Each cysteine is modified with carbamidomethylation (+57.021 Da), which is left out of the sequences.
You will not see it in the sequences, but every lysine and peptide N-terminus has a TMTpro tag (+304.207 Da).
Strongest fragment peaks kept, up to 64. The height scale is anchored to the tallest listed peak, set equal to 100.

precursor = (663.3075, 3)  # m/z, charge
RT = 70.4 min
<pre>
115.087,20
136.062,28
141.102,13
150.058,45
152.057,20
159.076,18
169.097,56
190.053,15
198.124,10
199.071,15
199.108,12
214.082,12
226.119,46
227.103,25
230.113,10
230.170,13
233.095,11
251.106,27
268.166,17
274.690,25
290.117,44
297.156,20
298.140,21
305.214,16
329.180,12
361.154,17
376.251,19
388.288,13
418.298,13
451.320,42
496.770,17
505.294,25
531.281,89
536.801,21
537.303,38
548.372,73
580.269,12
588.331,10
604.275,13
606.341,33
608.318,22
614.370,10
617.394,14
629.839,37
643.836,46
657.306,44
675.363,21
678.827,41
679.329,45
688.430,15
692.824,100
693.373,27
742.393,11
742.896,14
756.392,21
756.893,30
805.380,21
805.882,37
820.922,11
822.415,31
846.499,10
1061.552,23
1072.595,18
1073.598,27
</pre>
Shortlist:
1. LSSERDS[+79.9663]PGAPQAGTM (confidence 0.90)
Mods: phosphorylation on S7; Elemental formula: C72[13C]7H132N21[15N]2O32PS; Mass error: -1.8 ppm; Explained intensity: 43%; Protein's organism: Mus musculus
Annotated peaks: b10^2 at 692.824 | b7-H3PO4^2 at 531.281 | int PGA at 226.119 | b10-H3PO4^2 at 643.836 | y1 at 150.058 | y3-H2O at 290.117 | b9^2 at 657.306 | b12^2+i at 805.882 | b12-H3PO4^2+i at 756.893 | y2 at 251.106 | b7-H3PO4 at 1061.552 | b9-H3PO4^2 at 608.318 | b12^2 at 805.380 | b12-H3PO4^2 at 756.392 | int APQ at 297.156 | y4-H2O at 361.154 | b6^2 at 496.770 | tag ion at 305.214 | b1 at 418.298 | y6 at 604.275 | b7^2 at 580.269 | y2-H2O at 233.095 | int AGT at 230.113

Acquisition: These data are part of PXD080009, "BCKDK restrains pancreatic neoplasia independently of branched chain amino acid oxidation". Sample species: Mus musculus. Conditions of this sample: material: pancreas tissue; extract: phosphopeptide enrichment (Fe-NTA). Proteolysis was carried out with trypsin. Spectra from Orbitrap Fusion Lumos, fragmentation method HCD.